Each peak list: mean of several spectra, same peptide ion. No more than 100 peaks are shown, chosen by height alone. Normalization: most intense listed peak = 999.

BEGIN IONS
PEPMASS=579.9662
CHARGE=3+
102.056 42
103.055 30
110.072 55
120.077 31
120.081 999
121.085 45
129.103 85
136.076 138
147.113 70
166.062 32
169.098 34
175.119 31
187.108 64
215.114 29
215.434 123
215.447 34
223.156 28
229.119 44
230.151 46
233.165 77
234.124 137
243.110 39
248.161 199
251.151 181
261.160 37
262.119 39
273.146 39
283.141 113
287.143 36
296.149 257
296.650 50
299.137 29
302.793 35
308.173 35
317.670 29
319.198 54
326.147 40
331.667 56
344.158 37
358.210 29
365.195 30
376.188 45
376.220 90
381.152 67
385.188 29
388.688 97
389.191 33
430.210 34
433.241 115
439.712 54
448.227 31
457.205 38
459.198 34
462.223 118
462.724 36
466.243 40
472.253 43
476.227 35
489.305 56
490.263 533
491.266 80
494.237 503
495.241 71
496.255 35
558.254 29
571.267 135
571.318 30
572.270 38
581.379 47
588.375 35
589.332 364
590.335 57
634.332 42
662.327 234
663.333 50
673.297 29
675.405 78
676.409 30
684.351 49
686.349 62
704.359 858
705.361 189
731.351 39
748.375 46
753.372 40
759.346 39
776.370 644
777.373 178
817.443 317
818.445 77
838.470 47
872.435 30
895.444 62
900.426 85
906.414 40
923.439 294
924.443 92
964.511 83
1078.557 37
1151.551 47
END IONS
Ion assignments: 248.161 (y(2)), 136.076 (imm(Y)), 571.267 (b(5)), 376.220 (y(3)), 900.426 (b(8)), 129.103 (y(1)-H2O), 675.405 (y(6)), 147.113 (y(1)), 489.305 (y(4)), 684.351 (b(6)), 838.470 (y(7)), 230.151 (y(2)-H2O), 102.056 (imm(E)), 753.372 (b(7)-H2O), 572.270 (b(5) iso1), 588.375 (y(5)), 676.409 (y(6) iso1), 872.435 (a(8)), 358.210 (y(3)-H2O)
Putative peptide: RMPGELSEYSVIQTK [0.90]
Modifications: none | Chemical formula: C75H124N20O25S | Calculated mass: 1736.8767 Da | Matched intensity: 13% | Bond coverage: 9 of 14 | Residues whose order the peaks leave open: R1-E5, S7-E8

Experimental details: The sample material stems from Escherichia coli. Fragment ions were generated by HCD.